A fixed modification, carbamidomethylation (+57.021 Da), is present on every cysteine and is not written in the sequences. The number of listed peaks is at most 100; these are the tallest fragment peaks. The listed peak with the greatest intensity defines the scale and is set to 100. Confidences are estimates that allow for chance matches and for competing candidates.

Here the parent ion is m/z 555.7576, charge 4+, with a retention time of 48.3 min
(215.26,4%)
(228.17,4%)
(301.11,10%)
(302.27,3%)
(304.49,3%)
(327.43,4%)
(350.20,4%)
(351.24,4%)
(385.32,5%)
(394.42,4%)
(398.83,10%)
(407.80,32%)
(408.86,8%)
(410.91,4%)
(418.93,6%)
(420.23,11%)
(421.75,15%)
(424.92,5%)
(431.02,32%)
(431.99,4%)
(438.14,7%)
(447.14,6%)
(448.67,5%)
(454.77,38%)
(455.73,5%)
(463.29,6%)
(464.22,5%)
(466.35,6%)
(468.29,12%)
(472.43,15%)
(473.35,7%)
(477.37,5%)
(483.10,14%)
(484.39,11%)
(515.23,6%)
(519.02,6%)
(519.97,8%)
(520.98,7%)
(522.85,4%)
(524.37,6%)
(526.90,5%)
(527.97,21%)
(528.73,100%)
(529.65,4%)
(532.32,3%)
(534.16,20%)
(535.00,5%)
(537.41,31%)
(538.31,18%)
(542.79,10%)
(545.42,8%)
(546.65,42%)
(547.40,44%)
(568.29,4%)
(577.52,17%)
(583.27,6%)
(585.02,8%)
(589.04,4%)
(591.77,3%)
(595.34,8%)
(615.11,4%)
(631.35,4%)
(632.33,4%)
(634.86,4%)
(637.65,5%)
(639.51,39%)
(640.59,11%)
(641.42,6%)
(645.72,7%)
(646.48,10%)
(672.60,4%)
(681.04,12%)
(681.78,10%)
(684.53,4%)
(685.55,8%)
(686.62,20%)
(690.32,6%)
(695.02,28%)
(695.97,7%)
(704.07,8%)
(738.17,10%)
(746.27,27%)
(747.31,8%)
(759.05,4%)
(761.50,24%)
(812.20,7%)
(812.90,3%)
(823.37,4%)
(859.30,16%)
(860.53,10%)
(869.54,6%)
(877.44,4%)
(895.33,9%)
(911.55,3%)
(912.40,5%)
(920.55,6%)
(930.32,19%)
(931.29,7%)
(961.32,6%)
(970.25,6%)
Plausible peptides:
* YHHCTDEPLHAIYDSVEK[Label:13C(6)], 99%
Elemental formula: C91[13C]6H140N26O32S
Precursor error: -1.6 ppm
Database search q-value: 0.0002
Species: Mus musculus
Neutral mass: 2219.001 Da
Stretches of unproven order: C4-T5, P8-L9, S15-K18
Peak annotations: 468.29 [y4+]; 583.27 [y5+]; 746.27 [y6+]; 859.30 [y7+]; 930.32 [y8+]; 534.16 [y9++]; 639.51 [y11++]; 761.50 [y13++]; 686.62 [y17+++]; 301.11 [b2+]; 438.14 [b3+]; 407.80 [b6++]; 472.43 [b7++]; 577.52 [b9++]; 431.02 [b10+++]; 681.78 [b11++]; 454.77 [b11+++]; 738.17 [b12++]; 546.65 [b13+++]; 747.31 [y6+ M+1]; 931.29 [y8+ M+1]

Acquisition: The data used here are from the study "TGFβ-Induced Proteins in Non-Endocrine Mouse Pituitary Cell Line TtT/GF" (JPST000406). Sample source (organism): Mus musculus. Sample details: strain: TtT/GF; material: cultured cells; silac mix: vehicle (light) and TGFβ (heavy); fraction: fraction 8. Peptides were produced with trypsin as the protease. Instrument of acquisition: LTQ Orbitrap. Fragment tolerance: 0.5 m/z.